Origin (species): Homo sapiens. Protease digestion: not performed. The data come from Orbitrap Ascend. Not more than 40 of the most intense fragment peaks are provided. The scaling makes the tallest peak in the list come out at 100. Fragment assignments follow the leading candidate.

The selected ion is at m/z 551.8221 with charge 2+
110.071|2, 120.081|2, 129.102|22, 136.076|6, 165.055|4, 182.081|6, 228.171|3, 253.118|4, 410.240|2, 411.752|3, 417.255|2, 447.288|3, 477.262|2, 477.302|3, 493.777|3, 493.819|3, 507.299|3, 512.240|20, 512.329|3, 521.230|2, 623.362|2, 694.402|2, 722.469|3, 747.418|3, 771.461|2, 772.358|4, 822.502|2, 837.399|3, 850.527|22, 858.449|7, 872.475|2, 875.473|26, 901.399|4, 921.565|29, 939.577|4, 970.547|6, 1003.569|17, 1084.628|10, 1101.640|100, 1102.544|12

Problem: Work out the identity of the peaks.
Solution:
* 182.081 = y1
* 253.118 = y2
* 747.418 = y6
* 875.473 = y7
* 1003.569 = y8
* 228.171 = b2
* 512.329 = b4
* 722.469 = b6
* 850.527 = b7
* 921.565 = b8
* 858.449 = y7-17
* 493.777 = y8-17^2
* 417.255 = b7-17^2
* 410.240 = internal PLQA
* 136.076 = immonium Y

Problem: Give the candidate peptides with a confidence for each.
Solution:
#1 VKQRPLQAY (firm)

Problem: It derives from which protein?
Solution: Ferroptosis suppressor protein 1 (AIFM2, Q9BRQ8), residues 313 to 321.

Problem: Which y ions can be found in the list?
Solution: y1, y2, y6, y7 and y8.